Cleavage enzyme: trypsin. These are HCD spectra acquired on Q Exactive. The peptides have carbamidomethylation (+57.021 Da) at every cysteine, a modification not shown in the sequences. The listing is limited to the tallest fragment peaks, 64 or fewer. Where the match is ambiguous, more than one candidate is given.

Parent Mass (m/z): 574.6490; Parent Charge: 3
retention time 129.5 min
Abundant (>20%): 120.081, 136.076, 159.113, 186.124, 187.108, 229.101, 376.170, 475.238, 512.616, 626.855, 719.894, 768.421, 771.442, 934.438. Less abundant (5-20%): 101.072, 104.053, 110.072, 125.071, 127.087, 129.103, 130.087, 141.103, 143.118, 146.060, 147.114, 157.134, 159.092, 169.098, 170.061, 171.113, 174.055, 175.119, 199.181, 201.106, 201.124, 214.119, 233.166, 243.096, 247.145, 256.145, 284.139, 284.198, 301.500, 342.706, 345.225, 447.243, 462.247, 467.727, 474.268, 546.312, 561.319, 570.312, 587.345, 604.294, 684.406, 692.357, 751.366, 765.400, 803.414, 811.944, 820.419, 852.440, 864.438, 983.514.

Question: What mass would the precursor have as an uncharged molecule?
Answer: Neutral mass: 1720.925 Da; formula: (m/z − 1.00728) × 3.

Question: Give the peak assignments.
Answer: W immonium at 159.092, a2+ at 159.113, b2-H2O+ at 169.098, y1+ at 175.119, b2+ at 187.108, y6++ at 342.706, y3+ at 345.225, y4+ at 474.268, y13+++ at 512.616, y10++ at 570.312, y11++ at 626.855, y6+ at 684.406, y12++ at 719.894, internal-PWIRPD at 765.400, y13++ at 768.421, y7+ at 771.442, y14++ at 811.944, y9+ at 983.514

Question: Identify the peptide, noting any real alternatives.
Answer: VSPWIRPDSPLEAVR (confidence 99%)